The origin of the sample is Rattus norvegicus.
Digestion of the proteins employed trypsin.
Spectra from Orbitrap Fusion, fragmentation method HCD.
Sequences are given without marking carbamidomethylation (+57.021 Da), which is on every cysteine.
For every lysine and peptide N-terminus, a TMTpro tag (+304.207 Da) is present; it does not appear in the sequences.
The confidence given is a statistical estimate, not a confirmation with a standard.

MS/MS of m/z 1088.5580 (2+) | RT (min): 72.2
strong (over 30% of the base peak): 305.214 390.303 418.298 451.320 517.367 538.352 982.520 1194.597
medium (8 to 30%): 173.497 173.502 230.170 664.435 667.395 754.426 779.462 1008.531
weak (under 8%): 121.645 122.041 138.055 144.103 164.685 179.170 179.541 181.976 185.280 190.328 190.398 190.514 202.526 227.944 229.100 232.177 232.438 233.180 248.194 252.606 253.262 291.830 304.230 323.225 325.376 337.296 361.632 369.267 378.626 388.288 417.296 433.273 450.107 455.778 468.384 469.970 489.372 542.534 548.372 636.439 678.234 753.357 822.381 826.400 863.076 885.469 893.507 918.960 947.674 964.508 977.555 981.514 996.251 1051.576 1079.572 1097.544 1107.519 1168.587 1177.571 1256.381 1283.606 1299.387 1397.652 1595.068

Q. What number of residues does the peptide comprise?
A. Peptide length = 14 residues.

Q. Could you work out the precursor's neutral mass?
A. Subtract 1.00728 from the m/z and multiply the result by 2: 2175.101 Da.

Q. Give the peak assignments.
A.
ion	m/z
int(PM)	229.10
intact tag	305.21
a1	390.30
b1	418.30
y1	451.32
a2	489.37
b2	517.37
y2	538.35
a3	636.44
b3	664.44
y3	667.40
y4	754.43
b4	779.46
y5	885.47
b5	893.51
y6-H2O	964.51
y6	982.52
b6	1008.53
a7	1051.58
b7	1079.57
y7	1097.54
y8	1168.59
b8-NH3	1177.57
b8	1194.60
y9	1283.61
y10	1397.65

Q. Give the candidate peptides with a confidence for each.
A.
* IVFDNDADPMSESK - 99%

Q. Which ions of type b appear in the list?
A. b1, b2, b3, b4, b5, b6, b7 and b8.